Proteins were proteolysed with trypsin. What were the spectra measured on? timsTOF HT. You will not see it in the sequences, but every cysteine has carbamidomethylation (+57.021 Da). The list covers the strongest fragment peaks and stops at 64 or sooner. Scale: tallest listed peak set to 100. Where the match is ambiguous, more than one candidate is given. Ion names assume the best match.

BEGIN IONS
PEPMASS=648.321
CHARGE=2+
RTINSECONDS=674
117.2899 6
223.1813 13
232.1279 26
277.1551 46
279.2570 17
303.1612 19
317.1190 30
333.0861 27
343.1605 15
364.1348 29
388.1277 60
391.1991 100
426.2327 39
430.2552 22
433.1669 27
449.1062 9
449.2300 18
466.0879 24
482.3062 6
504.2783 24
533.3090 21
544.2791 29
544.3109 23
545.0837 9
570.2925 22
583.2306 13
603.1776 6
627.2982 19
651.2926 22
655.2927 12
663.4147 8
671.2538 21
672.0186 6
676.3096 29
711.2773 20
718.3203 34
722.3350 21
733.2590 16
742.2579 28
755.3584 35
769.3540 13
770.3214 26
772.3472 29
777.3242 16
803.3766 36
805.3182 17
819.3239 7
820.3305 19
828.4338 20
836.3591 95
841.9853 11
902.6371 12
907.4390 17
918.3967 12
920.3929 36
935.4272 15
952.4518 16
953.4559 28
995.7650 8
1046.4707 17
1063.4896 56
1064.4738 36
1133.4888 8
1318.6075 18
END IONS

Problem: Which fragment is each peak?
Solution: b2 = 277.1551; internal-GCD = 333.0861; internal-DVQ = 343.1605; b3 = 391.1991; b4 = 504.2783; b5-NH3 = 544.2791; b7-NH3 = 819.3239; b7 = 836.3591; a8 = 907.4390; b8-NH3 = 918.3967; b8 = 935.4272; b9-NH3 = 1046.4707; b9 = 1063.4896

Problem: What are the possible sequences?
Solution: YINIGCDVQIT (very strong)

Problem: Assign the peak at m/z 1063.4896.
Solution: The m/z 1063.4896 peak is b9, meaning the first 9 residues (YINIGCDVQ), charge 1+.